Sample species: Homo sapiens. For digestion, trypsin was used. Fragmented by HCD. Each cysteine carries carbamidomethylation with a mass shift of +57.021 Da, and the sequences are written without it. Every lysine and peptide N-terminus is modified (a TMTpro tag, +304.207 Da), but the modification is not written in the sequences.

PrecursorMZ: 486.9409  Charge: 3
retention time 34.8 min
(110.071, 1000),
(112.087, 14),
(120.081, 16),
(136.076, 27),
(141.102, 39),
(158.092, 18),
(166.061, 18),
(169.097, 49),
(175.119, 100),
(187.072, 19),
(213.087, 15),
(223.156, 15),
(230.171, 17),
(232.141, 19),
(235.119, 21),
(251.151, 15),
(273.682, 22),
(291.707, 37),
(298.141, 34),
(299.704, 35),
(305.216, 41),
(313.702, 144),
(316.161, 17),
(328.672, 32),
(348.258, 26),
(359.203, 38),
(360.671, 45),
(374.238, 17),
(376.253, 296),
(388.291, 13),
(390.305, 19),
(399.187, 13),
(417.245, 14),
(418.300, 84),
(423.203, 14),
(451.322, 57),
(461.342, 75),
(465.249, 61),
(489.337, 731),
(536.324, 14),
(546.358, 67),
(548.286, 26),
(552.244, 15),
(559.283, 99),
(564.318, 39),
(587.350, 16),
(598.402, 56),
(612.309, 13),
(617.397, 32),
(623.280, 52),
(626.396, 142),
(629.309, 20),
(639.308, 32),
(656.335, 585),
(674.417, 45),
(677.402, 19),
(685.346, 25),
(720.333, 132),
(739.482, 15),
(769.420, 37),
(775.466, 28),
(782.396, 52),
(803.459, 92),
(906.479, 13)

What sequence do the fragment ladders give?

The 3+ precursor ion, m/z 486.9409, has neutral mass 1457.801 Da.

The y-ion series, read from the C-terminus, with a start of 19.018 (water plus a proton):
y1 175.119: +156.101 = R
y3 423.203: +248.084 = a gap (could be M(+15.99) + T, in either order)
y4 552.244: +129.041 = E
y5 623.280: +71.036 = A
y6 720.333: +97.053 = P
The whole peptide (MH+) lies 738.48 above the last y ion, matching an unassigned stretch

The b-ion series, read from the N-terminus, with a start of 1.007 (one proton):
b1 376.253: +375.246 = A with the terminal +304.21
b2 489.337: +113.084 = L/I
b3 626.396: +137.059 = H
b4 739.482: +113.086 = L/I

Reading, N- to C-terminus: ALHLPAE[248.084]R (unresolved stretches are given as masses). L = Leu or Ile.

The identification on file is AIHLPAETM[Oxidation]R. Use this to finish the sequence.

TM[Oxidation] accounts for the 248.084 gap (calc. 248.083).
Total: 1457.799 Da calculated, 1457.801 Da from the precursor.

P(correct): 0.99
Peak identities:
175.119  y1
423.203  y3
552.244  y4
623.280  y5
720.333  y6
360.671  y6^2
376.253  b1
489.337  b2
626.396  b3
313.702  b3^2
739.482  b4
158.092  y1-17
359.203  y3-64
559.283  y5-64
656.335  y6-64
328.672  y6-64^2
769.420  y7-64
906.479  y8-64
348.258  a1
461.342  a2
598.402  a3
141.102  int(PA-28)
169.097  int(PA)
223.156  int(IH-28)
251.151  int(IH)
298.141  int(PAE)
399.187  int(PAET)
110.071  immonium H
112.087  immonium R-17
305.216  whole tag